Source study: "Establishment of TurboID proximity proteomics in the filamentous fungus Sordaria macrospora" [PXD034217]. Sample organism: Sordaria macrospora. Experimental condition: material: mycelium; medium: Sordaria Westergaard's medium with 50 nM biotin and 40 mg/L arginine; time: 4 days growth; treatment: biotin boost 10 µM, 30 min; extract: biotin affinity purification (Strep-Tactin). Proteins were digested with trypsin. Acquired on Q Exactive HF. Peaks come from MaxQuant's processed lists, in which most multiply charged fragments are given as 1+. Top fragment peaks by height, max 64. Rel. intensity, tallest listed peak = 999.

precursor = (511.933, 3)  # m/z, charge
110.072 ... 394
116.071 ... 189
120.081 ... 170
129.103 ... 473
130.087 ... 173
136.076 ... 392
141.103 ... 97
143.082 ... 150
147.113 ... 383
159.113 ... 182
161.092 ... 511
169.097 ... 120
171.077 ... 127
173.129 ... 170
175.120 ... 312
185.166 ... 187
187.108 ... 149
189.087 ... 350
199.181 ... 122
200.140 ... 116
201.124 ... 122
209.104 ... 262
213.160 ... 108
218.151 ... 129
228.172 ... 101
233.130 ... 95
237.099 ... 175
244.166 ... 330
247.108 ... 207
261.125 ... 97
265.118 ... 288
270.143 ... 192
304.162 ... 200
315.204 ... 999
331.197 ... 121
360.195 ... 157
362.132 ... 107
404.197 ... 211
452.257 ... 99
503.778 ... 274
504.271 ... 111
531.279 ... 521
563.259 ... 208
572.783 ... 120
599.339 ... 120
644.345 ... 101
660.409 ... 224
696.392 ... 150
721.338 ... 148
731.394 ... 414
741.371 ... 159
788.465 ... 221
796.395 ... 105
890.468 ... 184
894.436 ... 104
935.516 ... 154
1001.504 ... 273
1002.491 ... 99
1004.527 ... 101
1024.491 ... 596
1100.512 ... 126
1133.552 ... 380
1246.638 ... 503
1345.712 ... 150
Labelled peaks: 110.072 (imm(H)) | 129.103 (y1-18) | 130.087 (y1-17) | 147.113 (y1) | 161.092 (a2) | 171.077 (b2-18) | 189.087 (b2) | 200.140 (y2-18) | 201.124 (y2-17) | 218.151 (y2) | 270.143 (b3-18) | 315.204 (y3) | 452.257 (y4) | 696.392 (y6) | 890.468 (y8) | 1001.504 (y9-17) | 1133.552 (y10) | 1246.638 (y11) | 1345.712 (y12)
Shortlist:
#1 TSVLDQGHMLHPAK [0.99]
Modifications: none
Calculated monoisotopic mass: 1532.7769 Da
Share of listed intensity explained: 40%
Cleavages seen: 9 of 13
Source protein: Uncharacterized protein (SMACR_02761, A0A8S8ZGV8)
Location: 194-207
Residues the ladder does not order: T1-S2, D5-Q6, G7-H8, M9-L10